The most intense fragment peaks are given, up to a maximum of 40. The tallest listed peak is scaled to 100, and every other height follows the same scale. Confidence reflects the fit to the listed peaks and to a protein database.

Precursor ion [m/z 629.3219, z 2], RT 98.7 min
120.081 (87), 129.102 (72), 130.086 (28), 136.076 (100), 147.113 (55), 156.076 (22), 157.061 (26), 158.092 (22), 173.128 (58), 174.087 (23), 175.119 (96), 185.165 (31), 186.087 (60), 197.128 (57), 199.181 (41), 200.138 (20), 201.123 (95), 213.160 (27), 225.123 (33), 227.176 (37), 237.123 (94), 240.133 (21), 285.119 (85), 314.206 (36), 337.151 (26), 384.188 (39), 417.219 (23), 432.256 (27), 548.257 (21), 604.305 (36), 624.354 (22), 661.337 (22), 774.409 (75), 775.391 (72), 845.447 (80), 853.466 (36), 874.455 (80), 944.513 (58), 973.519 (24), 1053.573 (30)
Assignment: [Acetyl]-GGQVVNLMNQR
Assignment confidence: fairly confident
Chemical formula: C51H88N18O17S; Monoisotopic mass: 1256.6296 Da; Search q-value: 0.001; From protein: AP2-associated protein kinase 1 (AAK1, Q2M2I8); Taxon: Homo sapiens; Order not shown by the fragments: G1-G2, N9-Q10
Explained peaks:
b2	157.061
y1-NH3	158.092
y1	175.119
b3	285.119
b4	384.188
y3	417.219
y4	548.257
y5	661.337
y6	775.391
y7	874.455
y8	973.519

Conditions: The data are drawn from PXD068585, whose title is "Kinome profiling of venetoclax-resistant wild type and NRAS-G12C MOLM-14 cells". Organism of origin: Homo sapiens. Experimental condition: strain: MOLM-14; material: cells; genotype: NRAS G12C; extract: multiplexed kinase inhibitor bead enrichment. Protease for the digest: trypsin. Peptides were fragmented with HCD and the spectra were recorded on Q Exactive HF.